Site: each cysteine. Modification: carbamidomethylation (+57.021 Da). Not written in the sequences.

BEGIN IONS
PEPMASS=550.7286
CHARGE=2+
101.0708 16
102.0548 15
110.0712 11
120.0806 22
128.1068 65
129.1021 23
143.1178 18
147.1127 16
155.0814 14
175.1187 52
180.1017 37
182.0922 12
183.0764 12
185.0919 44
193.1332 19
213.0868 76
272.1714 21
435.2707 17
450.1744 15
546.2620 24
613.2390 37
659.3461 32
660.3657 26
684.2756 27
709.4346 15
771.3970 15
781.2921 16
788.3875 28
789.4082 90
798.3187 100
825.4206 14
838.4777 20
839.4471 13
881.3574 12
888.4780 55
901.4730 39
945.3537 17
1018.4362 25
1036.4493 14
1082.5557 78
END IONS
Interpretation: (+42.01)-LM(+15.99)NAYCDR, probability 85%
PTMs: acetylation on the N-terminus and oxidation on M2
Formula: C44H69N13O16S2
Calculated mass: 1099.4427 Da
Precursor mass error: -0.0 ppm
Explained intensity: 28%
Cleavages seen: 6 of 7
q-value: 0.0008
Stretches of unproven order: C6-D7
Fragment assignments: 798.3187 [y(6)], 128.1068 [a(1)], 175.1187 [y(1)], 613.2390 [y(4)], 684.2756 [y(5)], 945.3537 [y(7)], 781.2921 [y(6)-NH3], 450.1744 [y(3)], 881.3574 [y(7)-CH4SO]

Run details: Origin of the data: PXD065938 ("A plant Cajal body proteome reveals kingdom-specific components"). The sample was sourced from Nicotiana benthamiana. Sample conditions: material: leaf nuclear fractions and isolated Cajal bodies; extract: fluorescence-activated sorted nuclei and particles, crosslink reversed; method: label-free, Orbitrap Exploris 480, top20 HCD; pooled peak list. Protease used: trypsin. Fragment m/z values are singly charged equivalents where a charge could be assigned, and as recorded otherwise.